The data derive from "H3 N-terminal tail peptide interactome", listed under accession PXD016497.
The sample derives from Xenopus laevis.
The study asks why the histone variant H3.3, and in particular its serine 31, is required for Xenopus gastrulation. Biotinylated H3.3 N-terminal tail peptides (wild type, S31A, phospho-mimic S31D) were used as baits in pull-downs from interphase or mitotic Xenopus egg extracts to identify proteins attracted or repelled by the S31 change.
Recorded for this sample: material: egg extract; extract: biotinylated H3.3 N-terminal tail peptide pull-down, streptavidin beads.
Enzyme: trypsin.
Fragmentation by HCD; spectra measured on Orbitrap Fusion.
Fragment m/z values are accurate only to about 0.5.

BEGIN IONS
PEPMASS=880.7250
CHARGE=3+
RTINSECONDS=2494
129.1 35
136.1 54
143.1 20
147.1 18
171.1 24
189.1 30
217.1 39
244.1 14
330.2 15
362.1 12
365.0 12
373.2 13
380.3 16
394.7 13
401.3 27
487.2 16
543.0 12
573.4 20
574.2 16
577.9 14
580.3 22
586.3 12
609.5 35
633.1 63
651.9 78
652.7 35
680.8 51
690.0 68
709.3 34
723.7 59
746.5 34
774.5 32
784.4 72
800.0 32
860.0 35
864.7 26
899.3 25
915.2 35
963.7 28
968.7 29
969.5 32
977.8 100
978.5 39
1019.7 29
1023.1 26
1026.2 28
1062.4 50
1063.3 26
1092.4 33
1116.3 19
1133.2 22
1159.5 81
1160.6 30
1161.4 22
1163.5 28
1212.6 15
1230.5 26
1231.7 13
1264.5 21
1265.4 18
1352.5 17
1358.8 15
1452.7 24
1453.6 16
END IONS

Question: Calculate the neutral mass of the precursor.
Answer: The m/z less the proton mass (1.00728), all multiplied by 3, is 2639.153 Da.

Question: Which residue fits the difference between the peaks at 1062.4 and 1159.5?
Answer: The residue matching the gap of 97.1 is proline (P), residue mass 97.1.

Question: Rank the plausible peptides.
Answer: SEYSEIDEEEAQAPYDPTGKPER
Estimated confidence: secure, 99%

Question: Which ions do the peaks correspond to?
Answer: 136.1 [imm. Y], 189.1 [a2], 217.1 [b2], 362.1 [b3-H2O], 380.3 [b3], 401.3 [y3], 580.3 [y10(2+)], 586.3 [y5], 709.3 [b6], 784.4 [y7], 899.3 [y8], 977.8 [b17(2+)], 1023.1 [y18(2+)], 1062.4 [y9], 1063.3 [y9 isotope], 1159.5 [y10], 1160.6 [y10 isotope], 1212.6 [y21(2+) or y11-H2O], 1230.5 [y11], 1264.5 [b11-H2O], 1265.4 [b11-H2O isotope], 1358.8 [y12]

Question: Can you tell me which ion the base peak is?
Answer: m/z 977.8 corresponds to b17(2+), i.e. the first 17 residues (SEYSEIDEEEAQAPYDP), charge 2+.

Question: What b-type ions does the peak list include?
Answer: b2, b3, b6 and b17.